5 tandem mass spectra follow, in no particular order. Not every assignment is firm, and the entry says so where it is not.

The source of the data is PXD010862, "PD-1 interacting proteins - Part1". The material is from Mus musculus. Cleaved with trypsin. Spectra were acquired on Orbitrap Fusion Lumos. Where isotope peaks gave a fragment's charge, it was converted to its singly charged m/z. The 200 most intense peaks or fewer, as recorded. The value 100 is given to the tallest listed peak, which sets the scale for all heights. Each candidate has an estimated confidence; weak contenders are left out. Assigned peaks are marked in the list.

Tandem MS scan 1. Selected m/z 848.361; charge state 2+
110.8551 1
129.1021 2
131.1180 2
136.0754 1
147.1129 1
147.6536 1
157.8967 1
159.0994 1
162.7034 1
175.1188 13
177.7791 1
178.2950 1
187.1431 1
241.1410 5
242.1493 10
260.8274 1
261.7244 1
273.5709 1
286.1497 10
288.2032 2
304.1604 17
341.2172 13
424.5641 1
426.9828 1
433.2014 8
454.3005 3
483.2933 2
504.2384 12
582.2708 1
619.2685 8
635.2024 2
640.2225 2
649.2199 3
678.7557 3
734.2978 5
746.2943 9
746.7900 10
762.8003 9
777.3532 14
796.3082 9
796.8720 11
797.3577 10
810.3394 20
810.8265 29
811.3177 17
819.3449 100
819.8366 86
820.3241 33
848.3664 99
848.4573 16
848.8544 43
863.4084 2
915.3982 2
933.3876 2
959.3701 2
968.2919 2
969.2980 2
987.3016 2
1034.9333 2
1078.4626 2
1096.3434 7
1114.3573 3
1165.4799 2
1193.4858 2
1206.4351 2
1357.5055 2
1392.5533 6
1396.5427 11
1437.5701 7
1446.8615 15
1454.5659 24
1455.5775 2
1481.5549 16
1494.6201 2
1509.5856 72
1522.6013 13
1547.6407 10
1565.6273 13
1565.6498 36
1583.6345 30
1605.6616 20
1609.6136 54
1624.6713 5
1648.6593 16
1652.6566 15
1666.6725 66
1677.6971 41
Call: unknown

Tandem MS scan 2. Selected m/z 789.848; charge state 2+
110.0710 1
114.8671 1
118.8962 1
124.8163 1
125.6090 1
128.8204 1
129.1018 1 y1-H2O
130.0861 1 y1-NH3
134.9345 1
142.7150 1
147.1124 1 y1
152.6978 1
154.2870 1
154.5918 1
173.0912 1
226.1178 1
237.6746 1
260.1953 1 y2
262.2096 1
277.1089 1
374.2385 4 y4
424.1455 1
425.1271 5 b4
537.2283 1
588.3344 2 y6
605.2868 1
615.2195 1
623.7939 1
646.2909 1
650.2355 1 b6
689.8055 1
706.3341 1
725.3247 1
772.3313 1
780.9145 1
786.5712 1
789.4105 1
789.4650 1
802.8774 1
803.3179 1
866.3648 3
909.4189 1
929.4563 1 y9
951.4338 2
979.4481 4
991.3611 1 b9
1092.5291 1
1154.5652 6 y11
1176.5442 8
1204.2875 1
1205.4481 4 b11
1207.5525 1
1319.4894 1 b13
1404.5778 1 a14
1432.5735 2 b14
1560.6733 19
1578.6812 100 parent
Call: EASDPQPEDVDGGLK plus a sodium ion in place of a proton (+21.982 Da), site not determined
Estimated confidence: low

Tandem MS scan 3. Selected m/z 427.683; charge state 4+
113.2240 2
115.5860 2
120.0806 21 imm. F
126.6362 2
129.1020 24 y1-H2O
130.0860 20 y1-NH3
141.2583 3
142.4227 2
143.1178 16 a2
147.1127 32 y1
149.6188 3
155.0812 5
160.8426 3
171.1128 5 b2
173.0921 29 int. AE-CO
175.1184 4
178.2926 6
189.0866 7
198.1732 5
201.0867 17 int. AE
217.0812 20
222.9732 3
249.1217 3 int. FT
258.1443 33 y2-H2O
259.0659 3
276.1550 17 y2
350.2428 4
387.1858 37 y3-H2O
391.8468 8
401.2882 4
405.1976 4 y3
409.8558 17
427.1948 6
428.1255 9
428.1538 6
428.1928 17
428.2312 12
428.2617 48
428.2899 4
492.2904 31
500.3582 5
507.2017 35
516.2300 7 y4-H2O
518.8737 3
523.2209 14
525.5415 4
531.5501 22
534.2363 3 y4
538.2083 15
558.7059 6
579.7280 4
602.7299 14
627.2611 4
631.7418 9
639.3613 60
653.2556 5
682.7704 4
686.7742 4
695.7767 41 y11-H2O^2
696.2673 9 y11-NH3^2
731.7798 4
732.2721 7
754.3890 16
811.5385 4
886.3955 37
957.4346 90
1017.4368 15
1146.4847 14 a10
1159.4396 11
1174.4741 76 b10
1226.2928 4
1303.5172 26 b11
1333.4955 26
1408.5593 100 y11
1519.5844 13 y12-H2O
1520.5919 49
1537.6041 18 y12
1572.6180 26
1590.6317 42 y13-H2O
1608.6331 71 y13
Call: VAEFTTNLMEEEEK with a calcium ion in place of two protons (+37.947 Da) (unlocalised)
Estimated confidence: high

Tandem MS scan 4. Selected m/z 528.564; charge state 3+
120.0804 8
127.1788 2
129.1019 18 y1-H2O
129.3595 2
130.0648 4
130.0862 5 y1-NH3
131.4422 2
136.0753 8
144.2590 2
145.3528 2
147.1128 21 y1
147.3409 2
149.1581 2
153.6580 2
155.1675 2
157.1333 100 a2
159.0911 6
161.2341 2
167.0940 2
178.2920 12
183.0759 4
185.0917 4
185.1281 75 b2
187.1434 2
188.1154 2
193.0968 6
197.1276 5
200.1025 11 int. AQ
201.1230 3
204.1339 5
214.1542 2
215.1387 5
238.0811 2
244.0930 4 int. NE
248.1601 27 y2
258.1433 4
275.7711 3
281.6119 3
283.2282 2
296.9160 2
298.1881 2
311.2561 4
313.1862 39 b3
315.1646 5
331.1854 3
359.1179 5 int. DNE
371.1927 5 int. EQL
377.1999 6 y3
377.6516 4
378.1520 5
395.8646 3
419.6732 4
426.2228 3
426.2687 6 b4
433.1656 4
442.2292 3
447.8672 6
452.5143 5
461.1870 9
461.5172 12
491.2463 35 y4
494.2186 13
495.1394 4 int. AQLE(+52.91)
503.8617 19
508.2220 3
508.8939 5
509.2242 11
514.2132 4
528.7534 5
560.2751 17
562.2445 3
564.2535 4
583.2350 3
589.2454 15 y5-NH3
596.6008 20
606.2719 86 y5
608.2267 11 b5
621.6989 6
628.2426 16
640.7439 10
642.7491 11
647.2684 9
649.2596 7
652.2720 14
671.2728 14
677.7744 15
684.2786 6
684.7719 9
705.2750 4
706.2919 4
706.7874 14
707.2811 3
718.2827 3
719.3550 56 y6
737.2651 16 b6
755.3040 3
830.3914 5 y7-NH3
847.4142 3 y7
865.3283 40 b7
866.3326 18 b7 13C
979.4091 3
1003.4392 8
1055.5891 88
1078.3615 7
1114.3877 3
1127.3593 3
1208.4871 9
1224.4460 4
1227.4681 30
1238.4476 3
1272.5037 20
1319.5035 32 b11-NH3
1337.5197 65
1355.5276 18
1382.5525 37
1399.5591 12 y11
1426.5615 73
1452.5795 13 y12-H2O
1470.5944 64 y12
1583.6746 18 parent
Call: IAQLEEQLDNETK + an iron(III) ion in place of three protons (+52.911 Da) (site open)
Estimated confidence: high

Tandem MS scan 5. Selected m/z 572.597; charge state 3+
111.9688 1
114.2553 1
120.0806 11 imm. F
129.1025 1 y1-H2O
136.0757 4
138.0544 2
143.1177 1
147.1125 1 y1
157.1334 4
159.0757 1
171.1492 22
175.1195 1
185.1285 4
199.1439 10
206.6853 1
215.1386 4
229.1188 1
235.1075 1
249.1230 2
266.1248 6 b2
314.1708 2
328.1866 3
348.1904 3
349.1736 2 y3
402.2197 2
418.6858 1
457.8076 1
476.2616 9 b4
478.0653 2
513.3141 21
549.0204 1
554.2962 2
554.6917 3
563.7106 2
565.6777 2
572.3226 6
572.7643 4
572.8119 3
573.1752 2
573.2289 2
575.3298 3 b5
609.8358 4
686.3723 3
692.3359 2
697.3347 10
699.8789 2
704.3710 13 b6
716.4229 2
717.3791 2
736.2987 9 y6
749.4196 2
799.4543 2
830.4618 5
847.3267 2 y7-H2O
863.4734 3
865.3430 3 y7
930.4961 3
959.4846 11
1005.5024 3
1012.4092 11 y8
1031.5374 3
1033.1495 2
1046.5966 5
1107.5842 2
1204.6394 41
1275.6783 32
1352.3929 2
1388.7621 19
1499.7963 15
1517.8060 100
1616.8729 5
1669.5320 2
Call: (+57.02)-HAPLVEFEEEESDK
Estimated confidence: low
Could also be: H(+57.02)APLVEFEEEESDK - very low